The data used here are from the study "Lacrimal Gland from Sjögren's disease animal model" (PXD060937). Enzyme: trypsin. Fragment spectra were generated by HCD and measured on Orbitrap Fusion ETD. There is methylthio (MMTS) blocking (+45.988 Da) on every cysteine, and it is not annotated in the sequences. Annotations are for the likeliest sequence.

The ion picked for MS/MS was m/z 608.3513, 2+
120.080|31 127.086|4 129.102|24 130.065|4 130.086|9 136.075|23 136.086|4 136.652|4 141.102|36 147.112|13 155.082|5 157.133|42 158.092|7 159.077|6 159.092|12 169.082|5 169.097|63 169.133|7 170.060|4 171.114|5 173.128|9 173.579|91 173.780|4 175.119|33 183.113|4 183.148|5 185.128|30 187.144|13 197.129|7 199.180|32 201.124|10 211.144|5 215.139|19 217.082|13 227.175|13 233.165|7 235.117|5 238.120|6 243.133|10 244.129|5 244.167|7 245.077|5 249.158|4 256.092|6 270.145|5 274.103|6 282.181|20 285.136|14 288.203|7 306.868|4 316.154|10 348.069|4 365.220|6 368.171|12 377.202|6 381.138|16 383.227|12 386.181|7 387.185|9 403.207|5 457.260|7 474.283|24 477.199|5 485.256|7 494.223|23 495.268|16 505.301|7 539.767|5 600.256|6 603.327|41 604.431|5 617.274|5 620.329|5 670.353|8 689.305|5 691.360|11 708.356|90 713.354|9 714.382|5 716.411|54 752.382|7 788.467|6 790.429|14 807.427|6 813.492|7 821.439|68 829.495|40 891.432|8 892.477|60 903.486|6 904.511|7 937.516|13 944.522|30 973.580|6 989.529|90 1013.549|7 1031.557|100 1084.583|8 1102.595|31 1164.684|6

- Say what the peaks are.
  y1-NH3 158.092 | y1 175.119 | a2 199.180 | b2 227.175 | LPA internal 282.181 | y3 381.138 | PAIT internal 383.227 | y4-NH3 477.199 | y4 494.223 | y9++ 495.268 | y6 708.356 | y7 821.439 | y8 892.477 | y9 989.529

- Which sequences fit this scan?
  1. LLPAITILGCR [0.99]
Probable second peptide in the scan: LASDLLEWIR/2 at m/z 608.34, with b2 185.128 | y2 288.203 | b4 387.185 | y3 474.283 | y4 603.327 | y5 716.411 | y6 829.495 | y7 944.522 | y8 1031.557 | y9 1102.595